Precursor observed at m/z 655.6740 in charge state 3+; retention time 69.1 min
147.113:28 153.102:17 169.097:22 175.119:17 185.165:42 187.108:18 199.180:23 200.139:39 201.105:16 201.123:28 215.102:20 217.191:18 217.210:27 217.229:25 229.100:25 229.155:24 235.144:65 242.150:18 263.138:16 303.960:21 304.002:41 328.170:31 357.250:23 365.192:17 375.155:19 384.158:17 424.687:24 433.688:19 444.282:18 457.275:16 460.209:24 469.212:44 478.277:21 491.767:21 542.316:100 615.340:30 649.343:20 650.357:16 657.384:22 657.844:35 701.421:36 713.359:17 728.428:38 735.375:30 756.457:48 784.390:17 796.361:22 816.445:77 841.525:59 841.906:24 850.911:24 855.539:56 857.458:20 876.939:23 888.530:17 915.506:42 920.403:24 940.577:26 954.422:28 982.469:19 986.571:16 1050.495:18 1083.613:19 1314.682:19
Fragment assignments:
* 147.113 = y1
* 357.250 = y3
* 444.282 = y4
* 701.421 = y7
* 816.445 = y8
* 915.506 = y9
* 384.158 = b7^2+
* 433.688 = b8^2+
* 469.212 = b9^2+
* 1050.495 = b10
* 375.155 = b7-18^2+
* 424.687 = b8-18^2+
* 920.403 = b9-17
* 460.209 = b9-18^2+
* 796.361 = b16-17^2+
Rank 1: QMP[Oxidation]GHAEVALVN[Deamidated]GSISPLK
Assignment confidence: 90%
Alternatives: QM[Oxidation]PGHAEVALVN[Deamidated]GSISPLK 10%
The site of the modification is ambiguous.
PTMs: oxidation on P3 and deamidation on N12; Formula: C85H141N23O28S; Theoretical neutral mass: 1964.0037 Da; Error: -1.8 ppm; Organism: Bos taurus; Order not shown by the fragments: Q1-E7, G13-I15, P17-L18

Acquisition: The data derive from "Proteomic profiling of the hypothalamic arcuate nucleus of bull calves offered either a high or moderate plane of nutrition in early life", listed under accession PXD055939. This sample is of Bos taurus origin. Conditions of this sample: material: hypothalamic arcuate nucleus. Enzyme: trypsin. Tandem mass spectra were obtained on Q Exactive HF by means of HCD fragmentation.